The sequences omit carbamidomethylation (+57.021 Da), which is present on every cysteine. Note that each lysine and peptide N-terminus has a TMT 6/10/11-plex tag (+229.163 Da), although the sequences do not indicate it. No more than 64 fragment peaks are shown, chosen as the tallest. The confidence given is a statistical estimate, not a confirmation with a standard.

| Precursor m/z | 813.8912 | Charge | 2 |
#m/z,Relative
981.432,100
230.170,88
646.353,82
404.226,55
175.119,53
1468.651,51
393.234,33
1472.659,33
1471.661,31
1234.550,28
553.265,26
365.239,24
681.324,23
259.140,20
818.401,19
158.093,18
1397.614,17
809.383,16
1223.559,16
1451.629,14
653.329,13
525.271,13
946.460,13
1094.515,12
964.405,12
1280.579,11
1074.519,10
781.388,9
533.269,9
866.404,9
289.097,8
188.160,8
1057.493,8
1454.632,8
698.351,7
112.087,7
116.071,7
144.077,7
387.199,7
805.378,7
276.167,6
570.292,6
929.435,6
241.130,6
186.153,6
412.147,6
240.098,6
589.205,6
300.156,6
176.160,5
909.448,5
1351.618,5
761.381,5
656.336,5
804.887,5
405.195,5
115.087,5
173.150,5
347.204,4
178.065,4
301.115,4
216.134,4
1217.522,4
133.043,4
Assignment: YCQQGDIEGATR
Chance of being right: 0.99
Calculated monoisotopic mass: 1625.7671 Da
Precursor mass error: +0.5 ppm
Intensity explained: 76%
Bond coverage: 11 of 11
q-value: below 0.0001
Protein: Leucine-rich PPR motif-containing protein, mitochondrial (bsf, Q9VJ86)
Organism: Drosophila melanogaster
Neutral mass: 1625.768 Da
Stretches of unproven order: none
Peak annotations:
981.43,b6
230.17,cleaved tag
646.35,y6
404.23,y4
175.12,y1
393.23,b1
1234.55,y11
553.27,b2
365.24,a1
681.32,b3
259.14,y2-NH3
818.40,y8
158.09,y1-NH3
809.38,b4
1223.56,b8
653.33,a3
525.27,a2
946.46,y9
1094.52,b7
964.41,b6-NH3
1280.58,b9
1074.52,y10
781.39,a4
533.27,y5
866.40,b5
289.10,int. CQ
1057.49,y10-NH3
112.09,immonium R-NH3
387.20,y4-NH3
805.38,p-NH3 2+
276.17,y2
929.44,y9-NH3
300.16,int. IEG
1351.62,b10
761.38,y7
804.89,p-H2O 2+
347.20,y3
301.12,int. QGD
1217.52,y11-NH3
133.04,immonium C(cam)

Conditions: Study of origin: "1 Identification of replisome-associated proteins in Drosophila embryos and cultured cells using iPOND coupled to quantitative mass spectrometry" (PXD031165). The sample was obtained from Drosophila melanogaster. Experimental condition: extract: iPOND streptavidin pull-down of EdU-labelled nascent chromatin; multiplexed conditions: EdU pulse and thymidine chase replicates. Proteins were subjected to digestion with trypsin. The spectra were recorded with HCD fragmentation.